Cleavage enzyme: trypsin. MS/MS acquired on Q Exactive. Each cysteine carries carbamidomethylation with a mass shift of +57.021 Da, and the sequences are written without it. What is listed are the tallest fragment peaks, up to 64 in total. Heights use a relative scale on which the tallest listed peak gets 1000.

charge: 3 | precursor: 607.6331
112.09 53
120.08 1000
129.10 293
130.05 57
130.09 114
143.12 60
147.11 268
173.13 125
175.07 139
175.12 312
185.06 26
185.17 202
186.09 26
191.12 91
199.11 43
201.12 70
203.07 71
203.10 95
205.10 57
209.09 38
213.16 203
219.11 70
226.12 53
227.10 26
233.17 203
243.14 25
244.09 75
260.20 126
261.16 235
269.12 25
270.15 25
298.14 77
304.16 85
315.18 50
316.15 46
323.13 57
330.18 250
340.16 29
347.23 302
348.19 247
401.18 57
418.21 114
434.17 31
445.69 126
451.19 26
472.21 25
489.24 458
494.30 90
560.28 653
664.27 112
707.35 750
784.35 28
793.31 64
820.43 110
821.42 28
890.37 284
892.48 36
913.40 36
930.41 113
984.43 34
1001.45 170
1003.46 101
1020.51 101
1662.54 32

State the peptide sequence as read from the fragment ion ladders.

At charge 3+, a precursor m/z of 607.6331 gives a neutral mass of 1819.877 Da.

Reading the y ions from the C-terminus, with water plus a proton (19.018) as the start:
y1 175.12: +156.10 = R
y2 304.16: +129.04 = E
y3 418.21: +114.05 = N
y4 489.24: +71.03 = A
y5 560.28: +71.04 = A
y6 707.35: +147.07 = F
y7 820.43: +113.08 = L/I
y9 1020.51: +200.08 = a gap that may be A + E (this step gives no order)
From the final y ion to the full peptide (MH+): 800.37 = an open gap

Reading the b ions from the N-terminus, with a proton (1.007) as the start:
b2 203.07: +202.06 = a gap that may be A + M, or D + S (this step gives no order)
b3 316.15: +113.08 = L/I
b? 930.41: +614.26 = an open gap
b? 1001.45: +71.04 = A

Across the two ladders, b 316.15 to the complement of y 1020.51: 485.23 = an open gap
Across the two ladders, b 930.41 to the complement of y 1020.51: 129.03 = E

So far the sequence reads [202.06 Da]L[485.23 Da]EALFAANER, with masses in place of the unread parts. Read L as L or I.

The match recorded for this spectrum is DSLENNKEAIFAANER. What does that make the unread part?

202.06: DS, 202.059 by calculation
485.23: ENNK, 485.223 by calculation
Whole peptide: calculated 1819.870 Da, measured 1819.877.

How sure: 99%
Peak assignments:
* 112.09 = immonium R-NH3
* 120.08 = immonium F
* 173.13 = int(SL-CO)
* 175.07 = a2
* 175.12 = y1
* 185.06 = b2-H2O
* 186.09 = int(AN)
* 191.12 = int(FA-CO)
* 201.12 = int(SL)
* 203.07 = b2
* 219.11 = int(FA)
* 233.17 = int(IF-CO)
* 244.09 = int(EN)
* 261.16 = int(IF)
* 298.14 = b3-H2O
* 304.16 = y2
* 316.15 = b3
* 401.18 = y3-NH3
* 418.21 = y3
* 472.21 = y4-NH3
* 489.24 = y4
* 560.28 = y5
* 707.35 = y6
* 784.35 = b7-NH3
* 820.43 = y7
* 913.40 = b8-NH3
* 930.41 = b8
* 984.43 = b9-NH3
* 1001.45 = b9
* 1020.51 = y9